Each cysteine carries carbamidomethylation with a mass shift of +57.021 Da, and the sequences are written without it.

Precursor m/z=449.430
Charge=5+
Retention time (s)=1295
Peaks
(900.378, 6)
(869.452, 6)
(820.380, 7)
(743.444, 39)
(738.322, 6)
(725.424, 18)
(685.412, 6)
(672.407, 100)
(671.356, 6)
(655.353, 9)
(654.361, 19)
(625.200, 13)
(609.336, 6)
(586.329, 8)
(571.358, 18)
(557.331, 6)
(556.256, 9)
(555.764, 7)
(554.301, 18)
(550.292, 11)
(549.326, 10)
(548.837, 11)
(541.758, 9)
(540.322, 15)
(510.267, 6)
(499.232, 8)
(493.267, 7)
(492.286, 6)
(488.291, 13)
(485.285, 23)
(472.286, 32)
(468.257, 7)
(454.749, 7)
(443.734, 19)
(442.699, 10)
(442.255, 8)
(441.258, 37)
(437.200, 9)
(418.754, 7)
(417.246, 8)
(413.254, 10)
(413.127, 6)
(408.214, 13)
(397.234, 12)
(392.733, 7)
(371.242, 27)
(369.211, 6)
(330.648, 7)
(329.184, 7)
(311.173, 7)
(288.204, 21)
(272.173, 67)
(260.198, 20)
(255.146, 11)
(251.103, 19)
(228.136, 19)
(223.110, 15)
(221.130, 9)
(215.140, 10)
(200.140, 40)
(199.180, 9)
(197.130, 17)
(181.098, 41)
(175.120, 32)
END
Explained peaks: 260.198 y2+, 472.286 y4+, 609.336 y5+, 442.699 y7++, 499.232 y8++, 549.326 b5+, 408.214 b7++, 443.734 b8++, 493.267 b9++, 329.184 b9+++, 550.292 b10++, 671.356 b12-H2O++, 199.180 a2+
Candidate: IIHGQHEAVNFICDHPDIK (confidence 85%)
Elemental formula: C99H151N29O29S
Intensity explained: 16%
Bonds covered: 10 of 18
Precursor neutral mass: 2242.114 Da
Peptide ends: one end was not made by the enzyme

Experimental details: Sample: Homo sapiens. Conditions of this sample: material: kidney biopsy, formalin-fixed paraffin-embedded; clinical group: focal segmental glomerulosclerosis (children). The peptides result from digestion with trypsin. Mass spectrometer: Q Exactive HF. Fragmentation method: HCD.